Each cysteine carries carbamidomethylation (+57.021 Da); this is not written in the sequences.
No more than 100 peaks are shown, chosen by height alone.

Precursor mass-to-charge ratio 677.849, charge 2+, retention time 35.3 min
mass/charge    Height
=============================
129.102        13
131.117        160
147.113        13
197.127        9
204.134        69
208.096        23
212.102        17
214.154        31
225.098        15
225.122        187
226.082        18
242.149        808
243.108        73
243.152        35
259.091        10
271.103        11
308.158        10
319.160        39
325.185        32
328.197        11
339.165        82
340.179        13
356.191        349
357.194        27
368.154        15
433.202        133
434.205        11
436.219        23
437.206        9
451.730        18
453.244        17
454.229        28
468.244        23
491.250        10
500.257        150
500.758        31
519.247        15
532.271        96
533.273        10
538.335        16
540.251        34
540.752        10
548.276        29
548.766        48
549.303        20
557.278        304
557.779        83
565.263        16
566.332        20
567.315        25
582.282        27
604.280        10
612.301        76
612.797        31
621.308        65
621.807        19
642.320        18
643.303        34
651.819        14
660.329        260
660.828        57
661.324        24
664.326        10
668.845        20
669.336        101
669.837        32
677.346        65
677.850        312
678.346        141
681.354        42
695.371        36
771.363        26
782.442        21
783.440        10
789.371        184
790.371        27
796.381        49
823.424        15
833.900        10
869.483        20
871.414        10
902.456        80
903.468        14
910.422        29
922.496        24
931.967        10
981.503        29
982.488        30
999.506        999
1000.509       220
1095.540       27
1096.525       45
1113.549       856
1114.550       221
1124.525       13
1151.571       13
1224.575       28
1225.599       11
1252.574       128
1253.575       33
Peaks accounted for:
- y1-H2O, 129.10
- y1, 147.11
- y2, 204.13
- int. NP, 212.10
- a2, 214.15
- b2-NH3, 225.12
- b2, 242.15
- int. QN, 243.11
- b2+i, 243.15
- y3, 319.16
- int. NPL, 325.19
- a3, 328.20
- b3-NH3, 339.17
- b3, 356.19
- b3+i, 357.19
- y4, 433.20
- y4+i, 434.21
- b4-NH3, 436.22
- y8^2, 451.73
- b4, 453.24
- int. NPLE, 454.23
- int. PLEQ, 468.24
- y9-H2O^2, 491.25
- y9^2, 500.26
- y9^2+i, 500.76
- y5, 532.27
- y5+i, 533.27
- a5, 538.34
- y10-H2O^2, 548.28
- y10-NH3^2, 548.77
- b5-NH3, 549.30
- y10^2, 557.28
- y10^2+i, 557.78
- b5, 566.33
- int. PLEQV, 567.32
- y11-H2O^2, 612.30
- y11-H2O^2+i, 612.80
- y11^2, 621.31
- y11^2+i, 621.81
- y6-H2O, 642.32
- y6-NH3, 643.30
- y6, 660.33
- precursor-H2O^2, 668.85
- precursor-NH3^2, 669.34
- precursor-NH3^2+i, 669.84
- precursor^2, 677.85
- precursor^2+i, 678.35
- int. PLEQVN, 681.35
- b6, 695.37
- y7-H2O, 771.36
- y7, 789.37
- y7+i, 790.37
- b7, 823.42
- y8, 902.46
- b8, 922.50
- y9-H2O, 981.50
- y9-NH3, 982.49
- y9, 999.51
- y9+i, 1000.51
- y10-H2O, 1095.54
- y10-NH3, 1096.53
- y10, 1113.55
- y10+i, 1114.55
- b10, 1151.57
- y11-NH3, 1224.58
Candidate: LQNPLEQVNDGK
Confidence: 0.99
Modifications: none; Monoisotopic mass: 1353.6888 Da; Intensity explained: 88%; Precursor neutral mass: 1353.683 Da; Stretches of unproven order: none

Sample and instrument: Conditions of this sample: run type: standard. Fragmentation by HCD. Source: synthetic peptides.